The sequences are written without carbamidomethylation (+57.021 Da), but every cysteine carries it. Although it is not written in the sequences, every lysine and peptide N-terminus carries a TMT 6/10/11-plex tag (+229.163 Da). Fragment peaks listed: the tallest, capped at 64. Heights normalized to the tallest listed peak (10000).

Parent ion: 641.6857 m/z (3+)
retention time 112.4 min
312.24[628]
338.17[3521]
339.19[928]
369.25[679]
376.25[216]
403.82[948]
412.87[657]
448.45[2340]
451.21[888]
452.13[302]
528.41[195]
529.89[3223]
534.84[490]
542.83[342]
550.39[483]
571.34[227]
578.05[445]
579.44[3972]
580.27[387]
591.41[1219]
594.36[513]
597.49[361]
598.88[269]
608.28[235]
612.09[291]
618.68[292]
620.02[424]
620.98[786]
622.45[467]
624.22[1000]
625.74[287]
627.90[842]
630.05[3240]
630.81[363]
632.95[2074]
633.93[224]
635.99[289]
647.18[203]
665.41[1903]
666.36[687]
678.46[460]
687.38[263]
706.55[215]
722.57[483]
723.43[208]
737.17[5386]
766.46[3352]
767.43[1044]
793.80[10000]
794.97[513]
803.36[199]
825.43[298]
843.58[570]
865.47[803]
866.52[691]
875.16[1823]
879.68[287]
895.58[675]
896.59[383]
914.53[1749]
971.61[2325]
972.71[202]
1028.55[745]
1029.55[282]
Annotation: {"338.17": "y2", "451.21": "y3", "665.41": "y5", "766.46": "y6", "865.47": "y7", "1028.55": "y8", "594.36": "b4", "895.58": "b7", "448.45": "b7²⁺", "529.89": "b8²⁺", "579.44": "b9²⁺", "630.05": "b10²⁺", "687.38": "b11²⁺", "737.17": "b12²⁺", "793.80": "b13²⁺", "875.16": "b14²⁺", "452.13": "y3+i", "666.36": "y5+i", "767.43": "y6+i", "896.59": "b7+i", "1029.55": "y8+i"}
Putative IDs:
  GPPITEAYVTDVLYR | probable
Formula: C86[13C]4H140N19[15N]O26
Monoisotopic mass: 1922.0352 Da
Precursor mass error: +0.0 ppm
Intensity explained: 65%
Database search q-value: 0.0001
Protein match: Serine/threonine-protein kinase SMG1 (SMG1, Q96Q15)
Position in protein: 421-435
Species: Homo sapiens
Measured neutral mass: 1922.035 Da

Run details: Taxonomy: Homo sapiens. Experimental condition: fraction: 5. Peptides were produced with trypsin as the protease. Fragmentation by CID; spectra measured on Orbitrap Fusion Lumos. Fragment masses are of low resolution, good to about 0.5 m/z.